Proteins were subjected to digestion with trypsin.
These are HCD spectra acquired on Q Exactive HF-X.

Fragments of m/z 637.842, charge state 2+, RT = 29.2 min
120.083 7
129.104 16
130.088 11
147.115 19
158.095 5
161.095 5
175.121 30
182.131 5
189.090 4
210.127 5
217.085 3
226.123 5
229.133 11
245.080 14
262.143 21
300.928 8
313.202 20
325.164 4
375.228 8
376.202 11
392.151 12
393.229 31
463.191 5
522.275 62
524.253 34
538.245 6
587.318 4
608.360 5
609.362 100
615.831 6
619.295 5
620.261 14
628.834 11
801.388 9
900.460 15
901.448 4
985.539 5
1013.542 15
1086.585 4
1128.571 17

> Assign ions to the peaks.
  147.115 y1
  262.143 y2
  375.228 y3
  985.539 y8
  1086.585 y9
  587.318 y10^2
  189.090 b2
  801.388 b7
  900.460 b8
  1013.542 b9
  1128.571 b10
  129.104 y1-H2O
  130.088 y1-NH3
  161.095 a2
  628.834 p-H2O^2

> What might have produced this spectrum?
  TSTERPEVLDK (0.99)

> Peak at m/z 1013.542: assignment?
Assignment for m/z 1013.542: b9, i.e. the first 9 residues (TSTERPEVL), charge 1+.

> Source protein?
UDP-N-acetylglucosamine 2-epimerase (Non-hydrolyzing) (wecB, A0AAW9JSX2, Carnobacterium maltaromaticum), residues 301 to 311.

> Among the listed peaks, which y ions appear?
y1, y2, y3, y8, y9 and y10.

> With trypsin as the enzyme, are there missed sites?
There are none.